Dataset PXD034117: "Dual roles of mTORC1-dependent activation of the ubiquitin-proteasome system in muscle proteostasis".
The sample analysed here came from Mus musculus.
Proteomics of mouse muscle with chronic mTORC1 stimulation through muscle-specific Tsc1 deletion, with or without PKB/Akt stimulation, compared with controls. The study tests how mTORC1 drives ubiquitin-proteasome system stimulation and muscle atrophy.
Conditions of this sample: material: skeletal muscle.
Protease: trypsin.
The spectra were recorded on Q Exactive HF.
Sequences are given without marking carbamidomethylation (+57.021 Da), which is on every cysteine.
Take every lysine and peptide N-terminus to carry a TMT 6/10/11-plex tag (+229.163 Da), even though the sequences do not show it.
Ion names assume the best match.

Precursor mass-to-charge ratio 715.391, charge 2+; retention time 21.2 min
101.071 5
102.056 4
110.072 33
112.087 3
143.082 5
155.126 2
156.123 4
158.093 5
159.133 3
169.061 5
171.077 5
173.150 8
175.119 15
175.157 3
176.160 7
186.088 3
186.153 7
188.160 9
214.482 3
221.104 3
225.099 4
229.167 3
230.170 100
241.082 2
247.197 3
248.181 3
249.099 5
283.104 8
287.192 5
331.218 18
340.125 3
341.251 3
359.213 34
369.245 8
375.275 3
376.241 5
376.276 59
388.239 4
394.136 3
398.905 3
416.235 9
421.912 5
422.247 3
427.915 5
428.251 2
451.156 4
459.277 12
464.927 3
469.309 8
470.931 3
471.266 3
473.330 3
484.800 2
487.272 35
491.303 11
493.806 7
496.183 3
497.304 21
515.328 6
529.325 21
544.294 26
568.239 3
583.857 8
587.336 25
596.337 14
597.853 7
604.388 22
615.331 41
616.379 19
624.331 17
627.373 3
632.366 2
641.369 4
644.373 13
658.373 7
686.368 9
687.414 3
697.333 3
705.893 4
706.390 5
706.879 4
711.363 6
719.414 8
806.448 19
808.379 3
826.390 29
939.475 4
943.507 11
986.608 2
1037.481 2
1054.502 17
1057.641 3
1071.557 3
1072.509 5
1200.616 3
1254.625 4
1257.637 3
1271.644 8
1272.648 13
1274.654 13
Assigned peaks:
y(1) +K: 376.276
y(2) +D: 491.303
y(3) +L: 604.388
y(4) +D: 719.414
y(5) +S: 806.448
y(6) +H: 943.507
y(7) +Q: 1071.557
b(1) +E: 359.213
b(2) +Q: 487.272
b(3) +H: 624.331
b(4) +S: 711.363
b(5) +D: 826.390
b(6) +L: 939.475
b(7) +D: 1054.502
b(5)-H2O: 808.379
b(7)-NH3: 1037.481
a(1): 331.218
a(2): 459.277
a(3): 596.337
precursor-H2O 2+: 706.390
precursor-NH3 2+: 706.879
int(HSD): 340.125
Q immonium: 101.071
E immonium: 102.056
H immonium: 110.072
whole tag: 230.170
Ranking: {"EQHSDLDK": "near certain"}
Mods: only the fixed ones | Elemental formula: C55[13C]8H102N14[15N]2O21 | Calculated mass: 1428.7615 Da | Backbone bonds with an ion: 7 of 7 | Protein: Peripherin (Prph, P15331) | Measured neutral mass: 1428.767 Da | Residues whose order the peaks leave open: none